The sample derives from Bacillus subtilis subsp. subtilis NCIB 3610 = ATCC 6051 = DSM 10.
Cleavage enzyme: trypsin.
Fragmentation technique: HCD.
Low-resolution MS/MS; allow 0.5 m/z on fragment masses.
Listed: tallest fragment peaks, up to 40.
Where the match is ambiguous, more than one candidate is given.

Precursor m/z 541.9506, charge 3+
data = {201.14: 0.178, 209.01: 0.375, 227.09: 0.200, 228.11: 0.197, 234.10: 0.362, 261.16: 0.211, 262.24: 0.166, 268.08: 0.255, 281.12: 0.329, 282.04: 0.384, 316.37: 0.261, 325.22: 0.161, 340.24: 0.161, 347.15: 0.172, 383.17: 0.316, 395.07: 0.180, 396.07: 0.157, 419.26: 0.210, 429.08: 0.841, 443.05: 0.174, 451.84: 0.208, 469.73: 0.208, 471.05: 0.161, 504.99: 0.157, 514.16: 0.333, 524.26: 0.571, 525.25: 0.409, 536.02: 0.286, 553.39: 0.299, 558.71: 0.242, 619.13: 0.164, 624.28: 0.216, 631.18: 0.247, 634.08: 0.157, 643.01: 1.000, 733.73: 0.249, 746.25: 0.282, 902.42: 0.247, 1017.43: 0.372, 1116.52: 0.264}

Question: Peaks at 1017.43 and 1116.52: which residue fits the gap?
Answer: For a gap of 99.09, the match is valine (V), with residue mass 99.07.

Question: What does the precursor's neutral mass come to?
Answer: Subtract 1.00728 from the m/z and multiply the result by 3: 1622.830 Da.

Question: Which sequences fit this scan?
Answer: EPIPAVDGVDFHISK (99%)

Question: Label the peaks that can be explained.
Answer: b2-18 209.01, b2 227.09, y2 234.10, y5(2+) 316.37, y3 347.15, b4-18 419.26, y12(3+) 429.08, y8(2+) 451.84, parent-18(3+) 536.02, y10(2+) 558.71, y5 631.18, y12(2+) 643.01, y6 746.25, y8 902.42, y9 1017.43, y10 1116.52

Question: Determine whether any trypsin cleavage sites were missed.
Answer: None.

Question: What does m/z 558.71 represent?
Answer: What appears at m/z 558.71 is y10(2+), namely the last 10 residues (VDGVDFHISK), charge 2+.

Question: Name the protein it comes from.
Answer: Oligopeptide transport ATP-binding protein AppD (appD, P42064), residues 19 to 33.